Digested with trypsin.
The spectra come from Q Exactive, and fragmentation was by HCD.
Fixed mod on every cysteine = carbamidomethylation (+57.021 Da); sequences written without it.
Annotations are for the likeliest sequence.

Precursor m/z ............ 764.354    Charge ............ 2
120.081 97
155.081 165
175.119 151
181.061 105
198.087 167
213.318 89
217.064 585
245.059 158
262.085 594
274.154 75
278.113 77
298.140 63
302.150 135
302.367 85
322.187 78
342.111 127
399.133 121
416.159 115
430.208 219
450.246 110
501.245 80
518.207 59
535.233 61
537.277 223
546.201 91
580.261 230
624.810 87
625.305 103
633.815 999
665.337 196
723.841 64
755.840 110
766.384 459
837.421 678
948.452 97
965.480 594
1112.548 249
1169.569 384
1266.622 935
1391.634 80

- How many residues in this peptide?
  Residues: 14.

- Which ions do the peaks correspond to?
  * 175.119 = y1 +R
* 322.187 = y2 +F
* 450.246 = y4 +GA
* 537.277 = y5 +S
* 665.337 = y6 +Q
* 766.384 = y7 +T
* 837.421 = y8 +A
* 965.480 = y9 +Q
* 1112.548 = y10 +F
* 1169.569 = y11 +G
* 1266.622 = y12 +P
* 633.815 = y12^2
* 262.085 = b2 +M[Oxidation]N
* 416.159 = b4 +PG
* 948.452 = y9-17
* 624.810 = y12-18^2
* 625.305 = y12-17^2
* 198.087 = b2-64
* 245.059 = b2-17
* 342.111 = b3-17
* 399.133 = b4-17
* 546.201 = b5-17
* 755.840 = precursor-17^2
* 155.081 = int. PG
* 302.150 = int. PGF
* 430.208 = int. PGFQ
* 501.245 = int. PGFQA
* 120.081 = imm F

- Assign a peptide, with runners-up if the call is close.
    M[Oxidation]NPGFQATQSGAFR | high, 98%